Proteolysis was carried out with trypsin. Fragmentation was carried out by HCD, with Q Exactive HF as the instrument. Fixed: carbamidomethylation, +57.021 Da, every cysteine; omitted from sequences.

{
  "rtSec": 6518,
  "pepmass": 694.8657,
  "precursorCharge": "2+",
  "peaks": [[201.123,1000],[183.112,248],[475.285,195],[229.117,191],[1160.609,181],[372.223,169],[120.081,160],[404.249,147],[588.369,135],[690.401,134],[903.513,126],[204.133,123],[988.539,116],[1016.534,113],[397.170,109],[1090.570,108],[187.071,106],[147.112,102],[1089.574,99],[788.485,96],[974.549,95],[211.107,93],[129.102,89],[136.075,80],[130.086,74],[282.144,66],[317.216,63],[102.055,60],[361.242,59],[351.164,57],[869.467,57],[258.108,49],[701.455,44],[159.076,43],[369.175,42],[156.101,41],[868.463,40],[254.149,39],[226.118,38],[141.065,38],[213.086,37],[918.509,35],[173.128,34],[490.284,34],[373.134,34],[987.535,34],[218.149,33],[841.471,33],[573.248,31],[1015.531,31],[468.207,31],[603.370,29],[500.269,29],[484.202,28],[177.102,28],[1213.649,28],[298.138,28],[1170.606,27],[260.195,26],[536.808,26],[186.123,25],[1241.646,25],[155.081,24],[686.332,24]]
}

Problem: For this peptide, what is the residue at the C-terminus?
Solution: The residue is lysine (K).

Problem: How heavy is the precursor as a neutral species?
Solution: In daltons, 1387.717, from (m/z − 1.00728) × 2.

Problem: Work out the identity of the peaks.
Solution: y1 at 147.112; y2 at 204.133; y3 at 317.216; y4 at 404.249; y5 at 475.285; y6 at 588.369; y7 at 701.455; y8 at 788.485; y9 at 903.513; y10 at 974.549; y11 at 1089.574; y12 at 1160.609; b2 at 229.117; y1-H2O at 129.102; y1-NH3 at 130.086; y2-H2O at 186.123; b2-H2O at 211.107; b3-H2O at 282.144; b4-H2O at 397.170; b5-H2O at 468.207; a1 at 102.055; a2 at 201.123; int(AS-H2O) at 141.065; int(AS) at 159.076; int(AD) at 187.071; int(ADA) at 258.108; int(ADAD) at 373.134; y11 13C at 1090.570

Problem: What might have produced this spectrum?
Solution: EVADADSLIASLGK, probability 0.99
Probable second peptide in the scan: DIETAGFQEGDEVSLETLK [z=3] - y2 at 260.195; y3 at 361.242; y4 at 490.284; y5 at 603.370; y6 at 690.401; y8 at 918.509